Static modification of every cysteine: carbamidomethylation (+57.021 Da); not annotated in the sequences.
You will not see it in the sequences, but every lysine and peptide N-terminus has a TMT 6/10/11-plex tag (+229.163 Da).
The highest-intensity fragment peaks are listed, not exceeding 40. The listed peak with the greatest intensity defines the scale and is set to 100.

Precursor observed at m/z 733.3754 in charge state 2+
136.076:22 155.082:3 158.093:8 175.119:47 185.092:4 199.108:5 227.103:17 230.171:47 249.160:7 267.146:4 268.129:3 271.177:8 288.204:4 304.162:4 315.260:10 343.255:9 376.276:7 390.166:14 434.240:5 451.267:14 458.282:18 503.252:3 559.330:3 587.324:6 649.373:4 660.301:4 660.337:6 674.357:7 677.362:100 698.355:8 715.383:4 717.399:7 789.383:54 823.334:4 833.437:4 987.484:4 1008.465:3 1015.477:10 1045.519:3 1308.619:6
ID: IN(deam)ESDPEYLR (confident, 99%)
Formula: C61[13C]4H101N14[15N]O23 | Theoretical neutral mass: 1464.7299 Da | Precursor mass error: +4.3 ppm | Bond coverage: 8 of 9 | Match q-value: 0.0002 | From protein: Gamma-adducin (Add3, Q9QYB5) | Residues: 28-37 | Organism: Mus musculus | Precursor neutral mass: 1464.736 Da
What each peak is:
immonium Y	136.076
y1-NH3	158.093
y1	175.119
internal PE-CO	199.108
internal PE	227.103
cleaved tag	230.171
y2-NH3	271.177
y2	288.204
a1	315.260
b1	343.255
internal PEY	390.166
y3-NH3	434.240
y3	451.267
b2	458.282
internal PEYL	503.252
a3	559.330
b3	587.324
y5-NH3	660.337
b4	674.357
y5	677.362
b5	789.383
a7	987.484
y8	1008.465
b7	1015.477

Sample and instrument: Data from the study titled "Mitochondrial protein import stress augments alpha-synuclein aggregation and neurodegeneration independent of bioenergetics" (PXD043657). Sample source (organism): Mus musculus. Recorded for this sample: material: spinal cord, Triton X-100 insoluble fraction; extract: 0.5% Triton X-100 insoluble fraction. Proteolytic enzyme: trypsin. Data were collected on Orbitrap Fusion Lumos.